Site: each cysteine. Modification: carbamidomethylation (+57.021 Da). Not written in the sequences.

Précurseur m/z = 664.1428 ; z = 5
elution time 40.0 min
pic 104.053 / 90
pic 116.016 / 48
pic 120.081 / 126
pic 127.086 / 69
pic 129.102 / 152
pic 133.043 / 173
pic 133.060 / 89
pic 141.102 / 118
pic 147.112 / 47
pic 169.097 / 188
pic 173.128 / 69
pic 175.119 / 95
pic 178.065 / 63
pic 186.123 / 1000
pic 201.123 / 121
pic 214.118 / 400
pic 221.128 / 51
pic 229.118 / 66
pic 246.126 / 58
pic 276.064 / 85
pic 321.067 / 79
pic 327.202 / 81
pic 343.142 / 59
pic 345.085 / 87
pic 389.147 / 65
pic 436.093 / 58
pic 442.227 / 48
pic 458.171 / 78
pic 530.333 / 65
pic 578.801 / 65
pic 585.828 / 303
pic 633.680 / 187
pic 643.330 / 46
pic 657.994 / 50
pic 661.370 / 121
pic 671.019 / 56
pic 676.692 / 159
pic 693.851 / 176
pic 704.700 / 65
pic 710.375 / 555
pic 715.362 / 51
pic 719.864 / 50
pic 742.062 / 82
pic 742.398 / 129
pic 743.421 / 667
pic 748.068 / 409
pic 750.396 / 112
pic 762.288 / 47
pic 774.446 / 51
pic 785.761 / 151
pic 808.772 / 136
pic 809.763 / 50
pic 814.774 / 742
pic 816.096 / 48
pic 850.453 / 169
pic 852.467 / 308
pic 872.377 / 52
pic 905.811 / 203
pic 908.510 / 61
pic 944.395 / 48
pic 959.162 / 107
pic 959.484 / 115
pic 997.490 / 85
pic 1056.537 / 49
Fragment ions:
175.119,y1
743.421,y6
585.828,y9^2+
742.398,y12^2+
633.680,y16^3+
676.692,y17^3+
710.375,y18^3+
748.068,y19^3+
785.761,y20^3+
814.774,y21^3+
852.467,y22^3+
905.811,y23^3+
959.162,y24^3+
997.490,y25^3+
214.118,b2
327.202,b3
442.227,b4
762.288,b6
1056.537,y18-NH3^2+
944.395,b8-H2O
186.123,a2
173.128,IS-CO internal
201.123,IS internal
229.118,LD internal
276.064,DC internal
321.067,CC internal
389.147,LDC internal
436.093,DCC internal
133.043,imm C(cam)
Assignment: NVLDCCISLLTESSLKPTDRRDPVLVCR
How sure: firm
Mods: only the fixed ones | Backbone bonds with an ion: 15 of 27 | Order taken from the database: N1-V2, S13-K16, P17-D19, R20-D22, P23-C27

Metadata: Species sampled: Homo sapiens. Peptides were produced with trypsin as the protease. For these spectra the fragmentation method was HCD.